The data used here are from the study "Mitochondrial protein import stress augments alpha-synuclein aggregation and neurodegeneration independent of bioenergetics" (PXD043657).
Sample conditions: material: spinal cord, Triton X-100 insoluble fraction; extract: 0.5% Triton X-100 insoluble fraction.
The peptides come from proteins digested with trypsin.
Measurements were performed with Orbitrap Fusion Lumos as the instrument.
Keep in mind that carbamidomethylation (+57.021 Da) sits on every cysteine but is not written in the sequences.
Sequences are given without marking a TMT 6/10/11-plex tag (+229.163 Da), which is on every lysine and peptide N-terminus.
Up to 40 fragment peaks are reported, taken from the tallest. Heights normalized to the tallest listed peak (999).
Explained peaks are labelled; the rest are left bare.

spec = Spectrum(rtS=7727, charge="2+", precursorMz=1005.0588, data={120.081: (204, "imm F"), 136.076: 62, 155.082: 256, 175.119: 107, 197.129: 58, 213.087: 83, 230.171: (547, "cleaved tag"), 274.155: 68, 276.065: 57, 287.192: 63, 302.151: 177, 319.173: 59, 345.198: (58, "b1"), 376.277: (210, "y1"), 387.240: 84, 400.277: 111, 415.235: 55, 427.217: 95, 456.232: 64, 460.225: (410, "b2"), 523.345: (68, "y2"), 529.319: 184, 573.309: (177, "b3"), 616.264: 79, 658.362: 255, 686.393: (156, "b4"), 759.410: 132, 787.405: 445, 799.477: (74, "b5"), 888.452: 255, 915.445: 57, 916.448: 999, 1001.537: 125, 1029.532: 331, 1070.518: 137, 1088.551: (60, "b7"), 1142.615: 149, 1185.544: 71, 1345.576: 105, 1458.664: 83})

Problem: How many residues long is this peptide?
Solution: Residue count: 13.

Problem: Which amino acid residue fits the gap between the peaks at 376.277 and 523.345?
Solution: The spacing of 147.068 matches phenylalanine (F), whose residue mass is 147.068.

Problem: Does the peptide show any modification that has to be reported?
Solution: No modifications to list.

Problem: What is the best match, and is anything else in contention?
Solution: DDIIICEIGEVFK (near certain)

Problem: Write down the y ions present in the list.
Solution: y1 and y2.